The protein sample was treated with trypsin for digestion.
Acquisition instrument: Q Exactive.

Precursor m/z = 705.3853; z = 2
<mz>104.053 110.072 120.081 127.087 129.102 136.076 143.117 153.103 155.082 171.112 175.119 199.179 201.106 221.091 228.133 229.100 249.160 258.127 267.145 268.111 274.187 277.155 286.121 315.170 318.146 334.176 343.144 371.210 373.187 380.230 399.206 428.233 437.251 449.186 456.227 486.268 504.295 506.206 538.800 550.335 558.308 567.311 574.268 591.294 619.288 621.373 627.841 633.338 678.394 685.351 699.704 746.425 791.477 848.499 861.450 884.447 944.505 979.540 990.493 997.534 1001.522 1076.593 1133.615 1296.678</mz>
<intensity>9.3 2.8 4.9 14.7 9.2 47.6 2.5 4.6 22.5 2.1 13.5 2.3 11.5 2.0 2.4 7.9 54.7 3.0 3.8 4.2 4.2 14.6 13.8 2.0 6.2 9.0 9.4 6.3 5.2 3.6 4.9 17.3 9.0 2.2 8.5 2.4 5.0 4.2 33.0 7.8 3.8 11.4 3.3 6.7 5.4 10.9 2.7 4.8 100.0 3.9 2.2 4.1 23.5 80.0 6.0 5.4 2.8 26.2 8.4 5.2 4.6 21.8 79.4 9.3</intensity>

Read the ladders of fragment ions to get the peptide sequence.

Precursor m/z 705.3853, charge 2+, neutral mass 1408.756 Da.

y-ion ladder, read starting at the C-terminus, from H2O plus a proton (19.018):
y1 175.119: +156.101 = R
y2 274.187: +99.068 = V
y3 437.251: +163.064 = Y
y4 550.335: +113.084 = L/I
y5 621.373: +71.038 = A
y6 678.394: +57.021 = G
y7 791.477: +113.083 = L/I
y8 848.499: +57.022 = G
y9 979.540: +131.041 = M
y10 1076.593: +97.053 = P
y11 1133.615: +57.022 = G
y12 1296.678: +163.063 = Y
Between the last y ion and the whole peptide (MH+): 113.09 = L/I

From the N-terminus, the b series, with one proton (1.007) as its origin:
b2 277.155: +276.148 = a mass that would fit L/I + Y
b3 334.176: +57.021 = G
b(n) 619.288: +285.112 = a gap, left open

The spectrum is assigned to IYGPMGIGALYVR, calculated mass 1408.754 Da. The mass differences alone cannot distinguish L from I.

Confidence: 99%
Assigned peaks:
175.12: y1
274.19: y2
437.25: y3
550.34: y4
621.37: y5
678.39: y6
791.48: y7
848.50: y8
979.54: y9
1076.59: y10
538.80: y10++
1133.62: y11
567.31: y11++
1296.68: y12
277.16: b2
334.18: b3
619.29: b6
249.16: a2
591.29: a6
127.09: int. GP-CO
143.12: int. GI-CO
155.08: int. GP
171.11: int. GI
201.11: int. PM-CO
221.09: int. YG
229.10: int. PM
286.12: int. GPM
318.15: int. YGP
343.14: int. GPMG
399.21: int. PMGI
449.19: int. YGPM
456.23: int. PMGIG
104.05: Imm-M
136.08: Imm-Y
Apparently also in the isolation window: LNELREELKEDLEVVMR (3+), giving b2 228.13, y4 504.30, y5 633.34, y6 746.43, y7 861.45, b7 884.45, y8 990.49, b8 997.53